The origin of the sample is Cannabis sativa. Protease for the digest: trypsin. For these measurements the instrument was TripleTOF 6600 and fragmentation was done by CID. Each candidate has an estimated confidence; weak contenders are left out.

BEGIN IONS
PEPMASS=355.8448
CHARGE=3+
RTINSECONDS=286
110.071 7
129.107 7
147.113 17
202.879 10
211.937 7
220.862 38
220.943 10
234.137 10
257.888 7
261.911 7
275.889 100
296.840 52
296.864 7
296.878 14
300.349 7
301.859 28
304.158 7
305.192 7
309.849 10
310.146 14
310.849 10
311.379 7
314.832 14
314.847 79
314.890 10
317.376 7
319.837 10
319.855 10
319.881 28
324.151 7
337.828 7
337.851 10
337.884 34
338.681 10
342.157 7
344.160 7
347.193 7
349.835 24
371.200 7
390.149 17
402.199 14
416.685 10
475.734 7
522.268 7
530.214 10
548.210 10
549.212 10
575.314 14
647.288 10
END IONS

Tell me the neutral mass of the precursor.
It comes to 1064.513 Da, via (m/z − 1.00728) × 3.

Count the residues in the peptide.
It contains 10 residues.

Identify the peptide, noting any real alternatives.
DHHTGVNASK
Confidence: probable
Close rivals: none

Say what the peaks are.
147.113 y1, 575.314 y6, 338.681 y7^2+, 390.149 b3, 647.288 b6, 324.151 b6^2+, 416.685 b8^2+, 402.199 y4-NH3, 530.214 b5-H2O, 349.835 precursor-H2O^3+, 110.071 immonium H

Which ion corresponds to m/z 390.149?
mz=390.149; ion=b3; description=the first 3 residues (DHH), charge 1+